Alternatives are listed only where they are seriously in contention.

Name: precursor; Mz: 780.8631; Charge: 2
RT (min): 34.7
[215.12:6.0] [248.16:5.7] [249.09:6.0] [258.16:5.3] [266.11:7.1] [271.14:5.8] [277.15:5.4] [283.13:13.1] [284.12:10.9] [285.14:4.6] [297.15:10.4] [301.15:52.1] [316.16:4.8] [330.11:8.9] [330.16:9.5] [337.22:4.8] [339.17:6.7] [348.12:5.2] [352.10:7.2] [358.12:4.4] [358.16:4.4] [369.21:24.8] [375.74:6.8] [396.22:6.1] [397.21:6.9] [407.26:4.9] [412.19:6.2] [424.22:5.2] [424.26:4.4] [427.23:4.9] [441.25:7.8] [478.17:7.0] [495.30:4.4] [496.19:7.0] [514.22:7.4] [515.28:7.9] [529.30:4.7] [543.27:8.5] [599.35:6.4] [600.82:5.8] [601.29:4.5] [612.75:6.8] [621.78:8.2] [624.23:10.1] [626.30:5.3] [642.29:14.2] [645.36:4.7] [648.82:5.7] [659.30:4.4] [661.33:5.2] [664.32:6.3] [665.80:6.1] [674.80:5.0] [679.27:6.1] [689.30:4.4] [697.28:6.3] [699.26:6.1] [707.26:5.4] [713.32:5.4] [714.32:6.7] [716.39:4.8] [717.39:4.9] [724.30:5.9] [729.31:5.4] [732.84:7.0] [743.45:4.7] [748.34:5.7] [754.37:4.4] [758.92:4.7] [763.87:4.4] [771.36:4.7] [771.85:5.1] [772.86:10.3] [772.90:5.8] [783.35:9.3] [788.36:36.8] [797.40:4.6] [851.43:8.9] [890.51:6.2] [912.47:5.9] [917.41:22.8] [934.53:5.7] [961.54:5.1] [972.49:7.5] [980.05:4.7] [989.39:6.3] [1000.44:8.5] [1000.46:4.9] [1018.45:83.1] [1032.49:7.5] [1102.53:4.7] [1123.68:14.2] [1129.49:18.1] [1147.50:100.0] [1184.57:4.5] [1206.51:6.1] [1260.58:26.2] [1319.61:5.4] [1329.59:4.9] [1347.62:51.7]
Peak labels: y2-NH3+ (277.15); b3-NH3+ (284.12); b3+ (301.15); int EW(+31.99) (348.12); b4-H2O+ (396.22); b4-NH3+ (397.21); y3-NH3+ (424.22); y3+ (441.25); b5+ (543.27); y9-H2O++ (621.78); int EEW(+31.99)F (624.23); b6-H2O+ (626.30); y4-NH3+ (642.29); y10-NH3++ (665.80); prec-H2O++ (771.85); y5+ (788.36); y6+ (917.41); y7-H2O+ (1000.44); y7+ (1018.45); y8-H2O+ (1129.49); y8+ (1147.50); y9+ (1260.58); y10-H2O+ (1329.59); y10+ (1347.62)
ID: VNSLETEEW(+31.99)FFK
Confidence: highly likely, 90%
Formula: C72H101N15O24
Calculated monoisotopic mass: 1559.7144 Da
Share of listed intensity explained: 51%
Bonds covered: 7 of 11
Species: Mus musculus

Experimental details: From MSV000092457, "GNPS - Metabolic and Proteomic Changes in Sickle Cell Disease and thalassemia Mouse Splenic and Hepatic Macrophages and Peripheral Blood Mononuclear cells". Source organism: Mus musculus. Conditions of this sample: material: spleen macrophages; health: beta-thalassemia; genotype: Hbbth3/+ (heterozygous beta1/beta2 globin deletion). Cleavage enzyme: trypsin. The mass spectrometer was timsTOF Pro 2.